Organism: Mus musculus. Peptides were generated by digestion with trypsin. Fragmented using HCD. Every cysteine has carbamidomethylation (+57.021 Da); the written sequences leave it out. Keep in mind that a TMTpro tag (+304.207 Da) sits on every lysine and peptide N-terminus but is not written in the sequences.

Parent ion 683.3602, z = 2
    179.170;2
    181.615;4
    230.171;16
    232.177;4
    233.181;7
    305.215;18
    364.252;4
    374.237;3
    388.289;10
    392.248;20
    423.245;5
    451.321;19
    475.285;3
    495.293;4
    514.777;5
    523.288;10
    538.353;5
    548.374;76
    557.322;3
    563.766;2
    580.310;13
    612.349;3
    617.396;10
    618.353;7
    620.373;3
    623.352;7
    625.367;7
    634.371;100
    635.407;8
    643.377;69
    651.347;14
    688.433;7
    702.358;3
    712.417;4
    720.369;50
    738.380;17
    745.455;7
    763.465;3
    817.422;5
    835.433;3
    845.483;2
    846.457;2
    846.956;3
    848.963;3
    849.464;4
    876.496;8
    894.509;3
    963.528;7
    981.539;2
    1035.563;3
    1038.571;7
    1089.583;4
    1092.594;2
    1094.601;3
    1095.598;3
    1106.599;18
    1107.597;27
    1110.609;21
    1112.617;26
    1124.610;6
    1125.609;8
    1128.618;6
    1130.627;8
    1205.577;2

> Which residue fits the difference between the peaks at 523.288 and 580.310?
The distance between the peaks is 57.022, which fits the residue mass of glycine (G), 57.021.

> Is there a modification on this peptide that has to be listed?
Yes, the peptide bears phosphorylation on S5.

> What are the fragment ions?
305.215,intact tag
364.252,a1
392.248,b1
451.321,y1
495.293,a2
523.288,b2
548.374,y2
580.310,b3
617.396,y3-H3PO4
623.352,a4
634.371,precursor-H3PO4 2+
651.347,b4
688.433,y4-H3PO4
720.369,b5-H3PO4
745.455,y5-H3PO4
817.422,b6-H3PO4
876.496,y6-H3PO4

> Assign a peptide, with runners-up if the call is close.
{"SMGAS[Phospho]PK": 0.99}

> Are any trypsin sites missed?
No site was missed.

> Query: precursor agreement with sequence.
The m/z should be 683.3583 in theory, so the error is +2.8 ppm.

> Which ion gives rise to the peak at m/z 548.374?
The ion at m/z 548.374 is y2, corresponding to the last 2 residues (PK), charge 1+.